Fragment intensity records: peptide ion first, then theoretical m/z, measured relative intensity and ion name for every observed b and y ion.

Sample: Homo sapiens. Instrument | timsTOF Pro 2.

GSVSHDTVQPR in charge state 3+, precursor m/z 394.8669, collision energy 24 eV
272.172 62 y2
331.161 60 b4
400.230 55 y3
426.720 100 y7^2
470.236 87 y8^2
499.299 19 y4
519.770 25 y9^2
563.286 29 y10^2
583.247 37 b6
600.346 53 y5
684.295 43 b7
715.373 78 y6
852.432 36 y7
939.464 43 y8

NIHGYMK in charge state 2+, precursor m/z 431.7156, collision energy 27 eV
365.193 10 b3
422.215 53 b4
441.217 21 y3
498.238 47 y4
585.278 11 b5
635.297 100 y5
716.318 10 b6
748.381 12 y6

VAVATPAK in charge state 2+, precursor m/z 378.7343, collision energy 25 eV
218.150 3 y2
270.181 16 b3
315.203 100 y3
341.218 7 b4
416.250 31 y4
487.287 32 y5
586.356 84 y6
657.393 42 y7

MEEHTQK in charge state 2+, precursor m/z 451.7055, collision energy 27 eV
261.090 100 b2
275.171 52 y2
376.219 52 y3
390.133 48 b3
513.278 32 y4
527.192 52 b4
642.321 13 y5
771.363 11 y6

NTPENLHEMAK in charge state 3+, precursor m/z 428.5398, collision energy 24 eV
218.150 33 y2
308.150 38 y5^2
349.190 39 y3
364.692 47 y6^2
421.713 42 y7^2
478.233 91 y4
486.234 100 y8^2
534.761 90 y9^2
569.253 16 b10^2
585.285 41 y10^2
615.292 29 y5
728.376 22 y6
842.419 19 y7
971.461 50 y8

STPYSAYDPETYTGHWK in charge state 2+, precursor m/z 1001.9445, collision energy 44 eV
286.140 100 b3
333.192 18 y2
449.203 63 b4
470.251 24 y3
527.273 69 y4
536.235 60 b5
607.272 71 b6
628.320 18 y5
770.336 18 b7
791.383 16 y6
885.362 32 b8
892.431 16 y7
1021.474 95 y8
1118.526 19 y9
1233.553 56 y10

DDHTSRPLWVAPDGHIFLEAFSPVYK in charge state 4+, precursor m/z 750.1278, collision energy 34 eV
310.176 37 y2
368.120 21 b3
461.723 100 b8^2
469.168 34 b4
506.297 73 y4
554.762 58 b9^2
593.329 73 y5
604.296 63 b10^2
639.815 74 b11^2
712.301 40 b6
740.398 33 y6
745.855 32 b13^2
754.401 30 y13^2
774.365 36 b14^2
811.435 29 y7
842.895 53 b15^2
899.437 69 b16^2
922.438 63 b8
940.477 66 y8

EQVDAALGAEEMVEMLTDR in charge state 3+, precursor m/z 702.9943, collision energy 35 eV
391.194 12 y3
504.278 33 y4
614.278 25 b6
635.318 24 y5
727.362 13 b7
764.361 65 y6
863.429 100 y7
984.463 26 b10

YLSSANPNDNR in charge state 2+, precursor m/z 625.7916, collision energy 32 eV
277.155 52 b2
289.162 52 y2
364.187 27 b3
404.189 24 y3
518.232 9 y4
522.256 12 b5
615.284 100 y5
729.327 26 y6
733.352 9 b7
800.365 44 y7
887.397 19 y8
974.429 39 y9

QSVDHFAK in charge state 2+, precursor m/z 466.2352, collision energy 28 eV
218.150 33 y2
365.218 72 y3
502.277 50 y4
567.252 36 b5
617.304 100 y5
714.321 18 b6
716.373 23 y6
785.358 40 b7
803.405 38 y7

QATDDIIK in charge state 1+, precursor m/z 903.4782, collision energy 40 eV
200.103 60 b2
373.281 78 y3
488.308 27 y4
531.205 88 b5
644.289 41 b6
704.383 42 y6
757.373 100 b7
775.420 27 y7

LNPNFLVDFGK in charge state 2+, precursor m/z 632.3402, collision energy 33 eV
228.134 31 b2
351.203 63 y3
439.230 18 b4
466.230 47 y4
565.298 100 y5
586.298 7 b5
678.382 61 y6
825.451 58 y7
939.493 33 y8
1036.546 37 y9